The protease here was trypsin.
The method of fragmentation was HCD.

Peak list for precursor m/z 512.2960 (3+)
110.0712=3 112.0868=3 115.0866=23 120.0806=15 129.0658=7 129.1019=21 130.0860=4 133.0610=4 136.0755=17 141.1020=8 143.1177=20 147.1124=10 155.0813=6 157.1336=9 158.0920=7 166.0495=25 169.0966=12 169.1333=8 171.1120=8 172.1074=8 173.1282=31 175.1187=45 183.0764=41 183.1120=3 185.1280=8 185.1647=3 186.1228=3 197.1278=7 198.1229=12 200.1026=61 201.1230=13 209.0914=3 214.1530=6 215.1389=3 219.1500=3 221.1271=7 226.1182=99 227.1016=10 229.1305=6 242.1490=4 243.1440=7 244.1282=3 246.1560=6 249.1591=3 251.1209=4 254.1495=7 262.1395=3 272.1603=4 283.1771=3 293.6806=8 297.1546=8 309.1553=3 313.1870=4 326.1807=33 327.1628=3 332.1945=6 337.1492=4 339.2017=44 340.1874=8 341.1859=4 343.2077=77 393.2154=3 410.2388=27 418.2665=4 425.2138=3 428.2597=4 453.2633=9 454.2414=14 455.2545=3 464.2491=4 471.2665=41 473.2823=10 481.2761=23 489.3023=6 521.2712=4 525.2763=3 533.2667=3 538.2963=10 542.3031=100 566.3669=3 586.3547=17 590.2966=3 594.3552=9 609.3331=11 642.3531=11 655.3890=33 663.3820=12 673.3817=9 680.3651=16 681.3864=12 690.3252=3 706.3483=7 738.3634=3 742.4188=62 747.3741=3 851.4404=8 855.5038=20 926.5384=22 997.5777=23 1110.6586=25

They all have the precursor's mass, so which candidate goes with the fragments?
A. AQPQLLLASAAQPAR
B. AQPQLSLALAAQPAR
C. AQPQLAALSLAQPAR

C
Number of matched b and y ions: 12 for A, 12 for B and 19 for C.

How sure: almost certain
Ion assignments: 542.3031 y5; 226.1182 internal QP; 343.2077 y3; 742.4188 y7; 200.1026 b2; 175.1187 y1; 339.2017 internal PQL; 183.0764 b2-NH3; 471.2665 y4; 326.1807 y3-NH3; 655.3890 y6; 173.1282 internal LS-CO; 410.2388 internal PQLA; 1110.6586 y11; 997.5777 y10; 481.2761 internal PQLAA; 926.5384 y9; 855.5038 y8; 680.3651 b7; 454.2414 y4-NH3; 201.1230 internal LS; 198.1229 internal QP-CO; 169.0966 internal PA; 609.3331 b6; 538.2963 b5; 594.3552 internal PQLAAL; 157.1336 internal LA-CO; 172.1074 y3²⁺; 141.1020 internal PA-CO; 185.1280 internal LA; 297.1546 b3; 158.0920 y1-NH3; 254.1495 internal ALS-H2O; 246.1560 y2; 229.1305 y2-NH3; 214.1530 internal QL-CO; 242.1490 internal QL; 272.1603 internal ALS; 428.2597 y8²⁺; 521.2712 b5-NH3; 313.1870 internal QLA; 183.1120 internal LS-H2O; 525.2763 y5-NH3; 112.0868 Imm-R-NH3; 425.2138 b4